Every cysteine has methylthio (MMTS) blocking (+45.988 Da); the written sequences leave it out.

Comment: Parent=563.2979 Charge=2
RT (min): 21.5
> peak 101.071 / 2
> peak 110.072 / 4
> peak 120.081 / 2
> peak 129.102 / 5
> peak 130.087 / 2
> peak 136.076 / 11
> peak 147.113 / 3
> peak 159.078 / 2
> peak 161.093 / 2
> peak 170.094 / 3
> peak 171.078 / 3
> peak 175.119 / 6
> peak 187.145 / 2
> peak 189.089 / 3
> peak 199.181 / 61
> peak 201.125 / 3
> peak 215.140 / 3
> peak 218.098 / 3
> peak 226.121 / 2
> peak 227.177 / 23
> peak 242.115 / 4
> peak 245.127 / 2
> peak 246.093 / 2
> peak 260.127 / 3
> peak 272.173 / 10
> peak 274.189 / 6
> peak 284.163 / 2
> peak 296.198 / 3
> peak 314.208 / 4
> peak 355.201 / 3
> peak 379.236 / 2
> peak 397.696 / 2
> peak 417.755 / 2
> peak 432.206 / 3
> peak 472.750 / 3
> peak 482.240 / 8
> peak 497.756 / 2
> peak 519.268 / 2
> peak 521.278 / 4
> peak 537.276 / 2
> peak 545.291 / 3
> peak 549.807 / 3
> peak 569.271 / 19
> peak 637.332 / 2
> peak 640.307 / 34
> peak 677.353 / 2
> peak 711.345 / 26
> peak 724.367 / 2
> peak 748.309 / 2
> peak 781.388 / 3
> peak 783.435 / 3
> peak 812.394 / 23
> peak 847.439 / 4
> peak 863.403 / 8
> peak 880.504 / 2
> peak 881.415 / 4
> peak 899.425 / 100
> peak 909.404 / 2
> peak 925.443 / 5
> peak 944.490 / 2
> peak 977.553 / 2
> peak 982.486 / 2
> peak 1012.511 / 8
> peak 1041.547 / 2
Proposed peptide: LLSTAASGYSR (prob. 99%)
Modifications: none
Molecular formula: C48H80N14O17
Cleavages seen: 8 of 10
Source protein: Large ribosomal subunit protein bL33m (MRPL39, P36533)
Ions assigned:
> peak 101.071 / 2 [?]
> peak 110.072 / 4 [?]
> peak 120.081 / 2 [?]
> peak 129.102 / 5 [?]
> peak 130.087 / 2 [?]
> peak 136.076 / 11 [Imm-Y]
> peak 147.113 / 3 [?]
> peak 159.078 / 2 [AS internal]
> peak 161.093 / 2 [ST-28 internal]
> peak 170.094 / 3 [?]
> peak 171.078 / 3 [ST-18 internal]
> peak 175.119 / 6 [y1]
> peak 187.145 / 2 [?]
> peak 189.089 / 3 [ST internal]
> peak 199.181 / 61 [a2]
> peak 201.125 / 3 [LS internal]
> peak 215.140 / 3 [?]
> peak 218.098 / 3 [?]
> peak 226.121 / 2 [?]
> peak 227.177 / 23 [b2]
> peak 242.115 / 4 [STA-18 internal]
> peak 245.127 / 2 [y2-17]
> peak 246.093 / 2 [?]
> peak 260.127 / 3 [STA internal]
> peak 272.173 / 10 [?]
> peak 274.189 / 6 [?]
> peak 284.163 / 2 [?]
> peak 296.198 / 3 [b3-18]
> peak 314.208 / 4 [b3]
> peak 355.201 / 3 [?]
> peak 379.236 / 2 [?]
> peak 397.696 / 2 [y8-18(2+)]
> peak 417.755 / 2 [?]
> peak 432.206 / 3 [?]
> peak 472.750 / 3 [?]
> peak 482.240 / 8 [y4]
> peak 497.756 / 2 [y10-18(2+)]
> peak 519.268 / 2 [?]
> peak 521.278 / 4 [?]
> peak 537.276 / 2 [?]
> peak 545.291 / 3 [?]
> peak 549.807 / 3 [?]
> peak 569.271 / 19 [y5]
> peak 637.332 / 2 [?]
> peak 640.307 / 34 [y6]
> peak 677.353 / 2 [?]
> peak 711.345 / 26 [y7]
> peak 724.367 / 2 [?]
> peak 748.309 / 2 [?]
> peak 781.388 / 3 [?]
> peak 783.435 / 3 [?]
> peak 812.394 / 23 [y8]
> peak 847.439 / 4 [?]
> peak 863.403 / 8 [?]
> peak 880.504 / 2 [?]
> peak 881.415 / 4 [y9-18]
> peak 899.425 / 100 [y9]
> peak 909.404 / 2 [?]
> peak 925.443 / 5 [?]
> peak 944.490 / 2 [?]
> peak 977.553 / 2 [?]
> peak 982.486 / 2 [?]
> peak 1012.511 / 8 [y10]
> peak 1041.547 / 2 [?]

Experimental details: The sample was obtained from Saccharomyces cerevisiae. Experimental condition: material: mitochondria; method: Orbitrap Exploris 480, DDA positive mode. Proteins were digested with trypsin.